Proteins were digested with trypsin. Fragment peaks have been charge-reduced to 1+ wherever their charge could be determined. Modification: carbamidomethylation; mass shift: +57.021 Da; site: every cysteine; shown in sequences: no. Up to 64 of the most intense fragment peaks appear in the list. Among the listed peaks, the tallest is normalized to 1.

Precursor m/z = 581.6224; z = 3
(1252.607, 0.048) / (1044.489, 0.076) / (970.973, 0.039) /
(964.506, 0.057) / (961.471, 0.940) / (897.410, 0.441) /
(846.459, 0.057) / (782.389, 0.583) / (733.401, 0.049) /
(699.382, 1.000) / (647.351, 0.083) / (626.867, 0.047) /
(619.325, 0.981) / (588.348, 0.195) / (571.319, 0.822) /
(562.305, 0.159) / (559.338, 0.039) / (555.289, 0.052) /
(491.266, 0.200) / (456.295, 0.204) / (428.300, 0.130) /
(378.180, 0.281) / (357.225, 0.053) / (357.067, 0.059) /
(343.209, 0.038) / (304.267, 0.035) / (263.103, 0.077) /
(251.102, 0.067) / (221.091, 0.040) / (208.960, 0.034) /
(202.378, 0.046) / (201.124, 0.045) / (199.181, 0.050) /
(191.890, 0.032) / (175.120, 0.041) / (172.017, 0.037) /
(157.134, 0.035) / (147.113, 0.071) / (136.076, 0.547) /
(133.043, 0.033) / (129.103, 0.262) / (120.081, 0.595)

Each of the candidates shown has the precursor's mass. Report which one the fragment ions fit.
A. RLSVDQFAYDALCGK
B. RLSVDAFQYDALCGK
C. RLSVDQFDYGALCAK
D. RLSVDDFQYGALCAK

Select C (RLSVDQFDYGALCAK).

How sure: confident, 99%
Fragment ions:
120.081,immonium F
129.103,y1-H2O
133.043,immonium C(cam)
136.076,immonium Y
147.113,y1
201.124,y2-NH3
221.091,internal YG
263.103,internal FD
357.225,b3
378.180,y3
428.300,a4
456.295,b4
491.266,y4
562.305,y5
571.319,b5
619.325,y6
699.382,b6
782.389,y7
846.459,b7
897.410,y8
961.471,b8
1044.489,y9
1252.607,b11